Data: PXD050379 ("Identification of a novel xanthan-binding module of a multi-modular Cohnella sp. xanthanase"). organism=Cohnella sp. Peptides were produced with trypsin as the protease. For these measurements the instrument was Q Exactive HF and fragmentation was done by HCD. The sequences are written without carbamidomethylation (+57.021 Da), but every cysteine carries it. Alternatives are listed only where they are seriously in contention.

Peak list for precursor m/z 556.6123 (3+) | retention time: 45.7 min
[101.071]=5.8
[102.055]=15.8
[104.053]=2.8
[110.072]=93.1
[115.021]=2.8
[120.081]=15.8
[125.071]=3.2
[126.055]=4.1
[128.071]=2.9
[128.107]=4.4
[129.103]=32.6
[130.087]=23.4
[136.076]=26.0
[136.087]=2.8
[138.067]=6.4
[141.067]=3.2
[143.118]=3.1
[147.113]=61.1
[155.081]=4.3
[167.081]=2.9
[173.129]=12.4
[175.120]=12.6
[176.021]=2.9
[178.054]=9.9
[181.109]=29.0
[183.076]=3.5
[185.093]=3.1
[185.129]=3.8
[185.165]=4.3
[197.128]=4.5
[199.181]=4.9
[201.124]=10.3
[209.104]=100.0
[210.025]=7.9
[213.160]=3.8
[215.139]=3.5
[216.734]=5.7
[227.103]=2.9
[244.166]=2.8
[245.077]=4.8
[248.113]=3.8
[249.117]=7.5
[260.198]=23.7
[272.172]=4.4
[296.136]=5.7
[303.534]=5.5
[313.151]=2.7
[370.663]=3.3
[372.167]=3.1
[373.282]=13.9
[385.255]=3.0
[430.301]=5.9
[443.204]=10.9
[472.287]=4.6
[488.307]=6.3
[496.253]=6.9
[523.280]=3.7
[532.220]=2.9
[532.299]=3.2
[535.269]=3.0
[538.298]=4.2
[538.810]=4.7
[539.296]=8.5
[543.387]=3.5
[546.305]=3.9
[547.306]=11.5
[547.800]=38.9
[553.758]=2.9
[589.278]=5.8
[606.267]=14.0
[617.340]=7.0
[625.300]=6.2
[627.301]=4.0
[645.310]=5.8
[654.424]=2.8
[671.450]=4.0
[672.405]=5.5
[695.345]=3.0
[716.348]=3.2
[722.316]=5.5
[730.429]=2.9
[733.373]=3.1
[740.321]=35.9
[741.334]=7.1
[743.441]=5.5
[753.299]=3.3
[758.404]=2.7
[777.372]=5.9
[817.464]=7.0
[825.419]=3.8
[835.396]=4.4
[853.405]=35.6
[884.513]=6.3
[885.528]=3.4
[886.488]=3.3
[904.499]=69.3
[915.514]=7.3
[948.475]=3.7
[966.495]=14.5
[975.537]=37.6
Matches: {"HAYAYM[Oxidation]DEQIGLLK": "99%"}
Modified residues: oxidation on M6
Calculated mass: 1666.8025 Da
Error: +7.5 ppm
Intensity explained: 45%
Order taken from the database: H1-A2, D7-E8
Assignments: 147.113 = y1, 260.198 = y2, 373.282 = y3, 430.301 = y4, 543.387 = y5, 671.450 = y6, 915.514 = y8, 209.104 = b2, 372.167 = b3, 443.204 = b4, 606.267 = b5, 753.299 = b6, 129.103 = y1-H2O, 130.087 = y1-NH3, 654.424 = y6-NH3, 181.109 = a2, 101.071 = Imm-Q, 102.055 = Imm-E, 104.053 = Imm-M, 110.072 = Imm-H, 136.076 = Imm-Y